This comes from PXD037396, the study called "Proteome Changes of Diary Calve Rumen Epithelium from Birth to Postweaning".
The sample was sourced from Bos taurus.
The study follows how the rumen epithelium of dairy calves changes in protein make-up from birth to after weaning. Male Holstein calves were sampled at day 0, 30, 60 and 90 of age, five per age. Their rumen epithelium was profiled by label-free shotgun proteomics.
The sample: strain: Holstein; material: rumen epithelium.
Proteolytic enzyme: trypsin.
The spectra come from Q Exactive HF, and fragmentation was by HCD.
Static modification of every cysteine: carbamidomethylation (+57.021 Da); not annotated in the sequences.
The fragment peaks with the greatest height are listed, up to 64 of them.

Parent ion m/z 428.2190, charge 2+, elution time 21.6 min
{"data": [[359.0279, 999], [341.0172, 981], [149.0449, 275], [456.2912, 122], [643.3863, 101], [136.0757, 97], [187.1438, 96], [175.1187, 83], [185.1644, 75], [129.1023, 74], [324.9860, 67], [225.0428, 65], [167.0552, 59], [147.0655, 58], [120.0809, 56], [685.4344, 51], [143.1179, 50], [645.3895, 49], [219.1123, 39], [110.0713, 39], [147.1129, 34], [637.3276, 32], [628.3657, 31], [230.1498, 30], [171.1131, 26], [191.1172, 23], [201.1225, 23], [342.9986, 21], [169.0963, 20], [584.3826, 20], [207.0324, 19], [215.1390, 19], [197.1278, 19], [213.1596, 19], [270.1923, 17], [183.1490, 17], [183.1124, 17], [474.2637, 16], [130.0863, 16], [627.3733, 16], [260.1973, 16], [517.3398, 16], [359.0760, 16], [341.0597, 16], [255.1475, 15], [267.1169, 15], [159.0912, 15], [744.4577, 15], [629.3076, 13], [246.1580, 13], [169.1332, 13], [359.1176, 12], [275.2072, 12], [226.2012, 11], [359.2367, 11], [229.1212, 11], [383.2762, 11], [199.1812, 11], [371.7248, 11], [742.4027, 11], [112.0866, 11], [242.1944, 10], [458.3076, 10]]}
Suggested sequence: AFYVEAR
Conf.: good, 90%
Not ruled out: none
Modifications: none
Mass error: -6.1 ppm
Backbone bonds with an ion: 4 of 6
Protein match: Protein THEM6 (THEM6, A6H707)
Residues: 130-136
Precursor neutral mass: 854.423 Da
Peak identities: 175.1187 is y1, 246.1580 is y2, 474.2637 is y4, 637.3276 is y5, 219.1123 is b2, 229.1212 is y4-NH3++, 191.1172 is a2, 112.0866 is imm. R-NH3, 120.0809 is imm. F, 136.0757 is imm. Y